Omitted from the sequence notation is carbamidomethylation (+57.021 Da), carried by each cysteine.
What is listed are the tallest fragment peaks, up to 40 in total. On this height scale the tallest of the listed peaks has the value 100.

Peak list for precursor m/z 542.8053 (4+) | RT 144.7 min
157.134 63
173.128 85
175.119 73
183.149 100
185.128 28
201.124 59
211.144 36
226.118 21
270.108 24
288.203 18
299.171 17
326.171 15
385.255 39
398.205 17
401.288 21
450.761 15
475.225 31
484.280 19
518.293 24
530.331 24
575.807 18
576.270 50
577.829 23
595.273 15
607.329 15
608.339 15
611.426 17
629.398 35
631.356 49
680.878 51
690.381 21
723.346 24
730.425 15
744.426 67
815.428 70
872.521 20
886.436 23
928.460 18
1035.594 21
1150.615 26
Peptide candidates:
#1 ISPIKPGDPIDYKDVELLR: 99%
PTMs: none | Formula: C99H162N24O30 | Calculated mass: 2167.1889 Da | Mass error: +1.5 ppm | Explained intensity: 63% | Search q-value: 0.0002
Ions assigned: y1 175.119, y2 288.203, y3 401.288, y4 530.331, y5 629.398, y6 744.426, y7 872.521, y8 1035.594, y8^2+ 518.293, y9 1150.615, y9^2+ 575.807, y11^2+ 680.878, y14^2+ 815.428, b2 201.124, a2 173.128, int PI-CO 183.149, int PI 211.144, int PGD 270.108, int DPI 326.171, int KPGD 398.205, int PGDPID 595.273, int PIKPGD 608.339

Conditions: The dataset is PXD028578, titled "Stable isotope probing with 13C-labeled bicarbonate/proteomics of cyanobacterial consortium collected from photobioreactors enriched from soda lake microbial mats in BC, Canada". Sample origin: Phormidium sp. OSCR. Proteins were proteolysed with trypsin. The spectra come from Q Exactive, and fragmentation was by HCD.